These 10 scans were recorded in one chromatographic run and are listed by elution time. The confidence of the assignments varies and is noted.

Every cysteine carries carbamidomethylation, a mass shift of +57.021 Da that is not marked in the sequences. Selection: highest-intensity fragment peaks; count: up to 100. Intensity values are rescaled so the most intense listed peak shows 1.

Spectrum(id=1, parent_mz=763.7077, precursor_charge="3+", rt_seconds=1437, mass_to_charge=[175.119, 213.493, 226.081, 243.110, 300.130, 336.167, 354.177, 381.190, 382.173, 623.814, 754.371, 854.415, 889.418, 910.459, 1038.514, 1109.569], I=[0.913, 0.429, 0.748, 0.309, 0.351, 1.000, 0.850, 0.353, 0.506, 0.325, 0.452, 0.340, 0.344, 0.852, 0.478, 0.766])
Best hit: QNGVIAMSAGNHAQGVAYHAHR 0.90
Monoisotopic mass: 2288.0981 Da | Bond coverage: 9 of 21 | Stretches of unproven order: Q1-N2, V4-I5, A6-N11, G15-V16, A17-H21
Peaks accounted for:
175.119	y1
226.081	b2-NH3
243.110	b2
300.130	b3
381.190	b4-H2O
382.173	b4-NH3
623.814	y11 2+
754.371	y6
854.415	b9-H2O
889.418	y17 2+
910.459	y8
1038.514	y9
1109.569	y10

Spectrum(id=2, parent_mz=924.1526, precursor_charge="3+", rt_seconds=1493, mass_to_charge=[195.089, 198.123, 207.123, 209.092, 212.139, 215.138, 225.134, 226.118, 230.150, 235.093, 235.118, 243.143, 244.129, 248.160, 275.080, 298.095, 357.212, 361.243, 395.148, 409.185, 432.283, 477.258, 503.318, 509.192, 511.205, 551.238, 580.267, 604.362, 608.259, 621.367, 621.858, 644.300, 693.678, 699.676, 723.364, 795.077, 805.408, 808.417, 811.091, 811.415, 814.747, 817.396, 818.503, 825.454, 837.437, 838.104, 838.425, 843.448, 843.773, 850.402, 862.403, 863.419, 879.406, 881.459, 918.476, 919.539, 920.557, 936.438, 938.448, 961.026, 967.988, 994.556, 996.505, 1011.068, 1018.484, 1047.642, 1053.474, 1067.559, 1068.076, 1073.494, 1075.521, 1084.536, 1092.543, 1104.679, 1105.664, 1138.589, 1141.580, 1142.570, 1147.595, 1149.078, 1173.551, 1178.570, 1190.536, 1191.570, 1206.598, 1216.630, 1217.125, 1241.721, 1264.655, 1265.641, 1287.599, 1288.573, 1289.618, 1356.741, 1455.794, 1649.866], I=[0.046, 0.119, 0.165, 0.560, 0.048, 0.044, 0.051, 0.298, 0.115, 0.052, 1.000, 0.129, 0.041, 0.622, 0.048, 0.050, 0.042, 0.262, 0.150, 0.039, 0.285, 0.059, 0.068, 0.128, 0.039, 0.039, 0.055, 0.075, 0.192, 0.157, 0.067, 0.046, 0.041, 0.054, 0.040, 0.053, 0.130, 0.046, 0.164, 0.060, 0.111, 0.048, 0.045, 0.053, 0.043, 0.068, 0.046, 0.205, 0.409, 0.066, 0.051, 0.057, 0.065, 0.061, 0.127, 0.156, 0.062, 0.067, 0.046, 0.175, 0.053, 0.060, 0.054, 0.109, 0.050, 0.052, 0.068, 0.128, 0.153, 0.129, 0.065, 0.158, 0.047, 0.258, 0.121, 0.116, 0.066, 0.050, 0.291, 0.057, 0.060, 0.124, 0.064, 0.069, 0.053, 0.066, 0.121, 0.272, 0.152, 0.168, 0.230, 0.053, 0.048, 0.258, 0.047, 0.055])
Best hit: NKPHCNVGTIGHVDHGKTTLTAALTK 0.99
Monoisotopic mass: 2769.4344 Da | Bond coverage: 18 of 25 | Stretches of unproven order: N1-K2, C5-V7, G8-I10, T19-L20, T25-K26
Peaks accounted for:
225.134	b2-H2O
226.118	b2-NH3
230.150	y2-H2O
243.143	b2
244.129	internal-TAA
248.160	y2
357.212	internal-LTAA
361.243	y3
395.148	internal-PHC
409.185	internal-GHVD
432.283	y4
477.258	b4
503.318	y5
509.192	internal-PHCN
511.205	internal-HCNV
604.362	y6
608.259	internal-PHCNV
621.367	y12 2+
811.091	y23 3+
818.503	y8
825.454	y16 2+
850.402	b7
862.403	b16 2+
918.476	prec-NH3 3+
919.539	y9
961.026	y19 2+
967.988	b18-H2O 2+
1018.484	b19-H2O 2+
1047.642	y10
1075.521	b20-NH3 2+
1104.679	y11
1138.589	y22-H2O 2+
1147.595	y22 2+
1178.570	b11
1241.721	y12
1264.655	y24 2+
1356.741	y13
1455.794	y14
1649.866	y16

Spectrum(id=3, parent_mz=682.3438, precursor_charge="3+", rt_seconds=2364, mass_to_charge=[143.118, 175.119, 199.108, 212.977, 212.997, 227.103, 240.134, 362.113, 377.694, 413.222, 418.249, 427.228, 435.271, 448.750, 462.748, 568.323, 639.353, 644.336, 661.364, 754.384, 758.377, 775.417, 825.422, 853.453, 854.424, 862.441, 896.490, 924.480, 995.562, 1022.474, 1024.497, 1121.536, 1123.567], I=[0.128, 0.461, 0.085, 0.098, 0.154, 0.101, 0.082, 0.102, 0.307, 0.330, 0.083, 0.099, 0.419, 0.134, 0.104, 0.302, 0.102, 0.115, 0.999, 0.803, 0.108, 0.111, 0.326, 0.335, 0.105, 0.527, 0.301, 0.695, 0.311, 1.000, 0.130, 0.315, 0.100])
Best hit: AKRPDADVAVCSNPEFLR 0.99
Monoisotopic mass: 2044.0160 Da | Bond coverage: 11 of 17 | Stretches of unproven order: A1-D5, P14-E15, F16-L17
Peaks accounted for:
175.119	y1
199.108	internal-PE-CO
227.103	internal-PE
362.113	internal-CSN
377.694	b7 2+
418.249	y3-NH3
427.228	b8 2+
435.271	y3
462.748	b9 2+
568.323	b5
639.353	b6
644.336	y5-NH3
661.364	y5
754.384	b7
758.377	y6-NH3
775.417	y6
853.453	b8
862.441	y7
896.490	a9
924.480	b9
1022.474	y8
1121.536	y9

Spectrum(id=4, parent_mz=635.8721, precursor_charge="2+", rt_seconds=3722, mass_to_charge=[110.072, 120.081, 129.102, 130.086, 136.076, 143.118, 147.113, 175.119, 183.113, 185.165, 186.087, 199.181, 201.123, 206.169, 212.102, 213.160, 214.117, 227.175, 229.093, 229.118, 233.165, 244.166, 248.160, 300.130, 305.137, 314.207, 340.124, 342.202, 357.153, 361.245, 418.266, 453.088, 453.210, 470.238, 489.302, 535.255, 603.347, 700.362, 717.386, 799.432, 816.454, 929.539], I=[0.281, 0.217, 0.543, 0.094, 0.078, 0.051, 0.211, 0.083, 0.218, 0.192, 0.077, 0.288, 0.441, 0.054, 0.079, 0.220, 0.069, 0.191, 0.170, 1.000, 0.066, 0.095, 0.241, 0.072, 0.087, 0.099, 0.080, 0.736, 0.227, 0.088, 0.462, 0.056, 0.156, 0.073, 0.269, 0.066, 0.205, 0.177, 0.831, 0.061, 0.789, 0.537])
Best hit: LDILVNNAGLTK 0.99
Monoisotopic mass: 1269.7293 Da | Bond coverage: 10 of 11 | Stretches of unproven order: L1-D2
Peaks accounted for:
129.102	y1-H2O
130.086	y1-NH3
147.113	y1
185.165	internal-LV-CO
186.087	internal-NA
199.181	internal-IL-CO
201.123	a2
213.160	internal-LV
214.117	internal-VN
227.175	internal-IL
229.093	internal-NN
229.118	b2
248.160	y2
300.130	internal-NNA
314.207	a3
342.202	b3
357.153	internal-NNAG
361.245	y3
418.266	y4
489.302	y5
603.347	y6
700.362	y7-NH3
717.386	y7
799.432	y8-NH3
816.454	y8
929.539	y9

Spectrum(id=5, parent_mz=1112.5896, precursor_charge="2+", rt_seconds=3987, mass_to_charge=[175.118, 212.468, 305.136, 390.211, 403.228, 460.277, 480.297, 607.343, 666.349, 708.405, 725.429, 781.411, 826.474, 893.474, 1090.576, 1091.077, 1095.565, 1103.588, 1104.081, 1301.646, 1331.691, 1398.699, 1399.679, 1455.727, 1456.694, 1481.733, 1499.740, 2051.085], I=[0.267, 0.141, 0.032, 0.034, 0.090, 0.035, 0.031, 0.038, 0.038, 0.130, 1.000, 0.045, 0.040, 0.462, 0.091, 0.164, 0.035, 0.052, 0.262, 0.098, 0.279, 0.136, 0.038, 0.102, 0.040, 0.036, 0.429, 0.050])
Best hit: RLNIIDTPGHVDFTIEVER 0.90
Monoisotopic mass: 2223.1648 Da | Bond coverage: 6 of 18 | Stretches of unproven order: R1-D6, G9-D12, F13-E16, V17-E18
Peaks accounted for:
175.118	y1
403.228	y3
480.297	b4-NH3
666.349	b12 2+
708.405	b6-NH3
725.429	b6
781.411	b14-H2O 2+
826.474	b7
893.474	y7
1103.588	prec-H2O 2+
1104.081	prec-NH3 2+
1301.646	y11
1331.691	b12
1398.699	y12
1481.733	y13-H2O
1499.740	y13

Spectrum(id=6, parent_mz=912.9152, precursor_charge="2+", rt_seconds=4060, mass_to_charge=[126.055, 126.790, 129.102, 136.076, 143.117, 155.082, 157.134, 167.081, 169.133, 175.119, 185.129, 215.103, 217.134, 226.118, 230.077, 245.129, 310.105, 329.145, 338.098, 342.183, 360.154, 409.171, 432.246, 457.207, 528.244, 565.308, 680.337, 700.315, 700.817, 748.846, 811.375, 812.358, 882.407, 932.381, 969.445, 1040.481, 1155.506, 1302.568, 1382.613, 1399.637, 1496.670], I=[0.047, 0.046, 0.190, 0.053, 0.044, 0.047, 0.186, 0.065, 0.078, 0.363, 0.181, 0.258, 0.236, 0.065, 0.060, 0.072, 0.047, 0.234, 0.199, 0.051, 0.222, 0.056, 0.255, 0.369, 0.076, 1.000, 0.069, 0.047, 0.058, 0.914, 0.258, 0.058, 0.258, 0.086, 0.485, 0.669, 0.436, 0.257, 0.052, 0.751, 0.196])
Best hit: VDNPPFDASAMDGYAVR 0.99
Monoisotopic mass: 1823.8148 Da | Bond coverage: 12 of 16 | Stretches of unproven order: V1-D2, G13-V16
Peaks accounted for:
136.076	Imm-Y
175.119	y1
215.103	b2
217.134	internal-PF-CO
230.077	internal-DN
245.129	internal-PF
329.145	b3
342.183	internal-PPF
360.154	internal-PFD
409.171	b4-NH3
457.207	internal-PPFD
528.244	internal-PPFDA
565.308	y5
680.337	y6
700.315	y13 2+
700.817	y13 2+ isotope
748.846	y14 2+
811.375	y7
882.407	y8
969.445	y9
1040.481	y10
1155.506	y11
1302.568	y12
1382.613	y13-NH3
1399.637	y13
1496.670	y14

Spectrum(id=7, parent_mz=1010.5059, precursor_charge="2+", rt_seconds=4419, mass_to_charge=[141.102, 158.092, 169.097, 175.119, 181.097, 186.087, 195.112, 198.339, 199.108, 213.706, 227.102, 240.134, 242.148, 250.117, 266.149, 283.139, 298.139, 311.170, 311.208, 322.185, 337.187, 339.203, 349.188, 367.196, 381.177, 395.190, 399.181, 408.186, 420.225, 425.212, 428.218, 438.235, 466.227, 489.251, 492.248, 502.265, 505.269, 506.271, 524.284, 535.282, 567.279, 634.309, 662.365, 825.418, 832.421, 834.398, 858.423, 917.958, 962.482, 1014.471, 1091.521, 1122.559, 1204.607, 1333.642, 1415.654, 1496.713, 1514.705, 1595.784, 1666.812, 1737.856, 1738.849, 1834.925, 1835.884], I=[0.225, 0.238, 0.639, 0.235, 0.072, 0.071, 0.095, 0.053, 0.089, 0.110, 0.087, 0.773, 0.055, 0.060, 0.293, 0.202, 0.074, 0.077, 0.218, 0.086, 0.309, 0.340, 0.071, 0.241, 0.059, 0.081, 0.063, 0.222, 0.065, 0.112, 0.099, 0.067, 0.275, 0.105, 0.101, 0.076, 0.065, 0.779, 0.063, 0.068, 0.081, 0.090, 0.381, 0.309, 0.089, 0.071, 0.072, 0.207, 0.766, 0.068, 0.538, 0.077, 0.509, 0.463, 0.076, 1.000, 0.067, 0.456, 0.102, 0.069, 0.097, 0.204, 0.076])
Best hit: NAPAAVYELEHYGVPFSR 0.90
Monoisotopic mass: 2018.9850 Da | Bond coverage: 14 of 17 | Stretches of unproven order: N1-A2, P15-S17
Peaks accounted for:
141.102	internal-AP-CO
158.092	a2
169.097	internal-AP
175.119	y1
186.087	b2
240.134	internal-APA
242.148	internal-AAV
283.139	b3
311.170	internal-APAA
339.203	internal-PAAV
408.186	b5-NH3
425.212	b5
489.251	y4-NH3
502.265	internal-PAAVY
506.271	y4
524.284	b6
662.365	y6
825.418	y7
917.958	y16 2+
962.482	y8
1091.521	y9
1204.607	y10
1333.642	y11
1415.654	b13
1496.713	y12
1514.705	b14
1595.784	y13
1666.812	y14
1737.856	y15
1738.849	y15 isotope
1834.925	y16

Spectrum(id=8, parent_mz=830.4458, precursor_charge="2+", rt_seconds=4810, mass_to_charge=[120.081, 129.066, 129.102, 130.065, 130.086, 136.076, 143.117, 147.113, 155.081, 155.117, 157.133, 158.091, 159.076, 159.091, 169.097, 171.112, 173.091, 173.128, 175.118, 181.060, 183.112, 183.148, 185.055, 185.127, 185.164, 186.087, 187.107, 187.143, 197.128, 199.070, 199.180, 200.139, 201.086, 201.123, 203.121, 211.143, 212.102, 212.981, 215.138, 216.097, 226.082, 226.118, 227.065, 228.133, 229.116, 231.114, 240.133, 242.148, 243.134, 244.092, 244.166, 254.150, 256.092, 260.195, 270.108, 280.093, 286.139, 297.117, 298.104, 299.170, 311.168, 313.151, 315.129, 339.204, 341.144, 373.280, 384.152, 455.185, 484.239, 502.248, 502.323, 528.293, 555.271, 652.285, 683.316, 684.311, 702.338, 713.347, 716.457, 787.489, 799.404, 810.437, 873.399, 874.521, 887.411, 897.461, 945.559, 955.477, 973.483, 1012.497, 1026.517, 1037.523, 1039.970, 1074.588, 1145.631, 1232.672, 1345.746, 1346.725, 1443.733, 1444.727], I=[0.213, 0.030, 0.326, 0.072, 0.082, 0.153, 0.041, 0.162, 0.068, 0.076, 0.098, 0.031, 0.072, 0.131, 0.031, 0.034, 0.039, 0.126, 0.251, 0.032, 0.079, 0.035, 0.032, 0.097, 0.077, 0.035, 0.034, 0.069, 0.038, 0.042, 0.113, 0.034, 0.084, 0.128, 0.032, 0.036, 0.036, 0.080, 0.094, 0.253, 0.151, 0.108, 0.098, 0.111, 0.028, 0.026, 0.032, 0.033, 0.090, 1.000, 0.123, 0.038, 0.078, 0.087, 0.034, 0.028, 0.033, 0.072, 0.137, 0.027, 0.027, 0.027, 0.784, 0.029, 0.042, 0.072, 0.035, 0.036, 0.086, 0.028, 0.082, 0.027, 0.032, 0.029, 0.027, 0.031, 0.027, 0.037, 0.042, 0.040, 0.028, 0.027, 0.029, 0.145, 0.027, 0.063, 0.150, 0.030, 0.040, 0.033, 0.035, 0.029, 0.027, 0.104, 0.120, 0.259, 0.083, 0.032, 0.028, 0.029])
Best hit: NEALSAEASATLELLK 0.99
Monoisotopic mass: 1658.8727 Da | Bond coverage: 12 of 15 | Stretches of unproven order: N1-E2, A6-E7, T11-L12
Peaks accounted for:
129.102	y1-H2O
130.086	y1-NH3
147.113	y1
155.081	internal-AT-H2O
157.133	internal-AL-CO
159.076	internal-SA
173.091	internal-AT
173.128	internal-LS-CO
183.112	internal-LS-H2O
185.127	internal-AL
187.143	internal-TL-CO
197.128	internal-TL-H2O
201.086	internal-EA
201.123	internal-LS
215.138	internal-TL
216.097	a2
226.082	b2-H2O
227.065	b2-NH3
243.134	internal-LE
244.092	b2
260.195	y2
297.117	b3-H2O
298.104	b3-NH3
315.129	b3
373.280	y3
502.323	y4
716.457	y6
787.489	y7
873.399	b9
874.521	y8
945.559	y9
1145.631	y11
1232.672	y12
1345.746	y13

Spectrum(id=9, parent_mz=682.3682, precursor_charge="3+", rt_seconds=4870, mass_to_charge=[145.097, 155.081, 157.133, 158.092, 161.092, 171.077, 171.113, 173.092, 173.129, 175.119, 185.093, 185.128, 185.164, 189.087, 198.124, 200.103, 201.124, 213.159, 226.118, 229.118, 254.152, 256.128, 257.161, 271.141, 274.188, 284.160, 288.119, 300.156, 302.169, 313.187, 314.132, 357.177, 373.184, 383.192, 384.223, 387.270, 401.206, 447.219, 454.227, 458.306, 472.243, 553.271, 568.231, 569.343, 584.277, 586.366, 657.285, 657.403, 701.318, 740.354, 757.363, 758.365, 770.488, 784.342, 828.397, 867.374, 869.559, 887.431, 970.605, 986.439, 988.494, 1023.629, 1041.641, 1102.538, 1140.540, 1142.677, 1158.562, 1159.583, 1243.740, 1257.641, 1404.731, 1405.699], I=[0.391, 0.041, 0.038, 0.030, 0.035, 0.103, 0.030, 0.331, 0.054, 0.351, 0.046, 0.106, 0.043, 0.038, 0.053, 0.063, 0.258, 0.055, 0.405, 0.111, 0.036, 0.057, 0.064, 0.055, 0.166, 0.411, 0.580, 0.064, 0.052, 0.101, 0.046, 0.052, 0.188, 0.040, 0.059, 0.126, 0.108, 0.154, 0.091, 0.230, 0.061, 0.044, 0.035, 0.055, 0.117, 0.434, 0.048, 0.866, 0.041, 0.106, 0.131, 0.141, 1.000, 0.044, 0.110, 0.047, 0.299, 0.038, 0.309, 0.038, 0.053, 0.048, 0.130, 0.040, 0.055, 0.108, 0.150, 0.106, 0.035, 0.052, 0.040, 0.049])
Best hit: TADLAGDGTTTATVLAQAIVR 0.99
Monoisotopic mass: 2044.0800 Da | Bond coverage: 16 of 20 | Stretches of unproven order: T1-A2, G6-T9
Peaks accounted for:
145.097	a2
155.081	b2-H2O
157.133	internal-LA-CO
158.092	y1-NH3
173.092	b2
173.129	internal-TV-CO
175.119	y1
185.128	internal-LA
185.164	internal-VL-CO
200.103	internal-AQ
201.124	internal-TV
213.159	internal-VL
229.118	internal-DL
257.161	y2-NH3
271.141	internal-AQA
274.188	y2
288.119	b3
300.156	internal-ADL
313.187	internal-LAQ
357.177	internal-DLAG
383.192	b4-H2O
384.223	internal-LAQA
387.270	y3
401.206	b4
454.227	b5-H2O
458.306	y4
472.243	b5
569.343	y5-NH3
586.366	y5
657.403	y6
770.488	y7
784.342	b9-H2O
869.559	y8
970.605	y9
986.439	b11-H2O
1023.629	y10-H2O
1041.641	y10
1142.677	y11
1243.740	y12

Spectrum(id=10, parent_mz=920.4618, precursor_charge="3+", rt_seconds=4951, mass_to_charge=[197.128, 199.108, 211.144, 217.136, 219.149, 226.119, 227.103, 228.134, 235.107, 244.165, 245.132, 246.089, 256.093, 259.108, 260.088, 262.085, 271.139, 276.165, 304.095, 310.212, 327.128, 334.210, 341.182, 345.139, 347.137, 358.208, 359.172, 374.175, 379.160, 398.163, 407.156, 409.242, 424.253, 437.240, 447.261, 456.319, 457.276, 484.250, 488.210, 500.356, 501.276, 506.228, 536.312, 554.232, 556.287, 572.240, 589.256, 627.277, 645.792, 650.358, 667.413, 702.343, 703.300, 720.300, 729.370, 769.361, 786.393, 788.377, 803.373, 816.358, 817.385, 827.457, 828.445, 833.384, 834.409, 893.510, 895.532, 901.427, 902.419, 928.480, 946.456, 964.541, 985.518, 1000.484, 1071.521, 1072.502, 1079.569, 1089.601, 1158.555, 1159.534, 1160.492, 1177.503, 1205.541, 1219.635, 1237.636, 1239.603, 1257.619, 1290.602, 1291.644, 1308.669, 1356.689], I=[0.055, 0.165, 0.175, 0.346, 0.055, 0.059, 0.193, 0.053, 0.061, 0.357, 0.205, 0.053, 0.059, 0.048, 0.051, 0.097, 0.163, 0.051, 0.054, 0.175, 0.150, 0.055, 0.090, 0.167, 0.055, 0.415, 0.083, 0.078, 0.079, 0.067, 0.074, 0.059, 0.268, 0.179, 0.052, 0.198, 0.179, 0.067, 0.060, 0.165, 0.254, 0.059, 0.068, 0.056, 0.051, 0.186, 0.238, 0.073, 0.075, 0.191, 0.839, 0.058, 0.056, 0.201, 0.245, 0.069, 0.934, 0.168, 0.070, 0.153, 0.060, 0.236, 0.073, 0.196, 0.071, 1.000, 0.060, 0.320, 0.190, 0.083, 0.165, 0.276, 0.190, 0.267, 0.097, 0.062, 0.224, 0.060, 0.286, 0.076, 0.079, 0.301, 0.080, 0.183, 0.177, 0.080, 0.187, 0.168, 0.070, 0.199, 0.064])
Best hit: NMITGAAQM(ox)DGAILVVSAVDGPMPQTR 0.50 or NM(ox)ITGAAQMDGAILVVSAVDGPMPQTR 0.40
Peaks accounted for (top candidate):
246.089	b2
271.139	internal-AAQ
276.165	y2
347.137	internal-AQM(ox)
359.172	b3
484.250	y4-NH3
501.276	y4
729.370	y6
769.361	b8-H2O
786.393	y7
827.457	y16 2+
901.427	y8
1000.484	y9
1071.521	y10
1158.555	y11
1177.503	b12
1239.603	y12-H2O
1257.619	y12
1356.689	y13

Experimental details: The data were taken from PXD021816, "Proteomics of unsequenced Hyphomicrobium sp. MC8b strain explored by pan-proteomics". Source organism: Hyphomicrobium sp. MC8b. Cell pellets lysed in LDS buffer with bead beating; short SDS-PAGE, single gel band in-gel trypsin digestion; nanoLC C18 90-min gradient on Q Exactive HF, Top20 data-dependent HCD, label-free quantification. Conditions of this sample: strain: MC8b; material: cells; medium: mineral minimal medium; time: exponential phase; genome: PRJEB40967. Proteolytic enzyme: trypsin. Instrument for these spectra: Q Exactive HF.